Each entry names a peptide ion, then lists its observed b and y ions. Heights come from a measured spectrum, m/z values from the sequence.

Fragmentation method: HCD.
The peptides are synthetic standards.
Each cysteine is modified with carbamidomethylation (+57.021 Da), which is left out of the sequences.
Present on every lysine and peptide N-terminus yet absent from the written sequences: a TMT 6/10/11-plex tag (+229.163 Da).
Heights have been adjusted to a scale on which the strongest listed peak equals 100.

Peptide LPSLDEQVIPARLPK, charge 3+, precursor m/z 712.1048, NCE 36
343.254	100	b1
371.760	1	y4++
376.276	7	y1
440.307	2	b2
455.805	16	y6++
473.328	29	y2
512.347	7	y7++
527.339	5	b3
561.882	3	y8++
586.413	8	y3
625.911	17	y9++
640.423	9	b4
690.432	39	y10++
742.514	1	y4
747.946	6	y11++
755.450	22	b5
774.951	4	b12++
804.488	4	y12++
813.551	1	y5
831.493	1	b13++
848.004	7	y13++
884.493	8	b6
896.530	100	y14++
910.604	25	y6
1012.551	11	b7
1023.688	7	y7
1111.620	8	b8
1122.756	4	y8
1224.704	5	b9
1250.815	2	y9
1379.857	2	y10
1494.884	2	y11

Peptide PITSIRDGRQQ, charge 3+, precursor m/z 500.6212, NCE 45
147.076	32	y1
327.223	6	b1
431.236	5	y3
440.307	53	b2
449.290	15	b6++
488.258	100	y4
506.803	29	b7++
535.314	7	b8++
541.355	37	b3
603.284	43	y5
613.364	8	b9++
628.387	47	b4
741.471	12	b5

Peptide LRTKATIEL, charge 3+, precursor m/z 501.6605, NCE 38
132.102	100	y1
250.181	21	b2++
261.145	21	y2
300.705	7	b3++
343.254	14	b1
374.229	7	y3
452.289	7	y6++
479.334	11	b4++
514.853	14	b5++
565.377	93	b6++
580.864	18	y8++
600.403	14	b3
621.919	54	b7++
686.440	64	b8++
903.571	4	y6

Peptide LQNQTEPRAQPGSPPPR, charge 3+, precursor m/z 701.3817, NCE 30
175.119	4	y1
343.254	4	b1
354.195	1	y7++
466.277	6	y4
471.313	2	b2
580.320	100	y11++
585.356	2	b3
598.833	3	b8++
634.351	1	b9++
698.381	5	b10++
707.383	8	y7
713.414	2	b4
759.395	1	y14++
775.418	3	b12++
814.462	3	b5
816.416	4	y15++
818.934	21	b13++
835.442	2	y8
867.460	1	b14++
880.445	8	y16++
906.479	4	y9
943.505	47	b6
964.513	3	b16++

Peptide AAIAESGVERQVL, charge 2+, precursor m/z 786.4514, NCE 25
231.170	4	y2
301.207	34	b1
359.229	2	y3
372.244	34	b2
485.328	44	b3
515.330	25	y4
556.366	16	b4
607.341	42	b10++
644.373	5	y5
671.370	32	b11++
685.408	35	b5
720.904	100	b12++
743.441	1	y6
772.440	9	b6
800.462	8	y7
829.462	5	b7
887.495	24	y8
928.530	8	b8
1016.537	8	y9
1057.573	11	b9
1087.574	20	y10
1200.658	9	y11
1271.695	10	y12

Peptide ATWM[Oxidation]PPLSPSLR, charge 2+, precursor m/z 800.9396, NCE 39
175.119	23	y1
288.203	3	y2
301.207	34	b1
402.255	37	b2
433.758	3	y8++
472.288	12	y4
559.320	6	y5
588.334	28	b3
735.370	11	b4
769.457	100	y7
866.509	36	y8
1013.545	1	y9